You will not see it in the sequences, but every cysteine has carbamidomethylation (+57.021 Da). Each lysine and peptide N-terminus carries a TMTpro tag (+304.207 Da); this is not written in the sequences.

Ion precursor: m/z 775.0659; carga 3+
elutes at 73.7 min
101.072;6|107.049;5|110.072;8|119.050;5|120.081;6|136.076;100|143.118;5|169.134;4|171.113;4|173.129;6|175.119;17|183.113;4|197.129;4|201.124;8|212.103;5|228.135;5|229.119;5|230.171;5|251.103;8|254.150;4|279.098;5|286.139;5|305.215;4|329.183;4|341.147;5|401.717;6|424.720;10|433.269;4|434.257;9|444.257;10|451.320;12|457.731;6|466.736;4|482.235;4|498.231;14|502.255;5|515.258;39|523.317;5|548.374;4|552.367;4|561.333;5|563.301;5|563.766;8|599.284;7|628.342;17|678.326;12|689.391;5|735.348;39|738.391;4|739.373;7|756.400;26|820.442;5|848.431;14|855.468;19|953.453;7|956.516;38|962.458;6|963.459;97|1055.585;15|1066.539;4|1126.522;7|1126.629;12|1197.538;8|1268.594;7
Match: EEDGIDYAAVTVQLPGGER
Est. probability: 99%
Mods: only the fixed ones
Molecular formula: C94[13C]7H160N24[15N]2O36
Calculated mass: 2322.1664 Da
Intensity explained: 78%
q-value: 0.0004
Stretches of unproven order: P15-E18
Ion assignments: 101.07 = imm(Q); 136.08 = imm(Y); 143.12 = int GI-28; 171.11 = int GI; 173.13 = int VT-28; 175.12 = y1; 183.11 = int VT-18; 201.12 = int VT; 212.10 = int PGG; 228.14 = int VQ; 229.12 = int ID; 251.10 = int DY-28; 279.10 = int DY; 286.14 = int DGI; 305.22 = intact tag; 329.18 = int TVQ; 341.15 = int PGGE; 434.26 = b1; 498.23 = y5-17; 515.26 = y5; 563.30 = b2; 628.34 = y6; 678.33 = b3; 735.35 = b4; 739.37 = y7-17; 756.40 = y7; 820.44 = a5; 848.43 = b5; 855.47 = y8; 956.52 = y9; 963.46 = b6; 1055.59 = y10; 1126.52 = b7; 1126.63 = y11; 1268.59 = b9

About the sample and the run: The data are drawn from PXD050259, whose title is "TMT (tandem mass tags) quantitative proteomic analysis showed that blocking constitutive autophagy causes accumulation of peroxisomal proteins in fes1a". In terms of species, the sample is from Arabidopsis thaliana. The sample: material: seedlings; medium: MS solid medium. Protein digestion was performed with trypsin. Instrument: Q Exactive HF, HCD.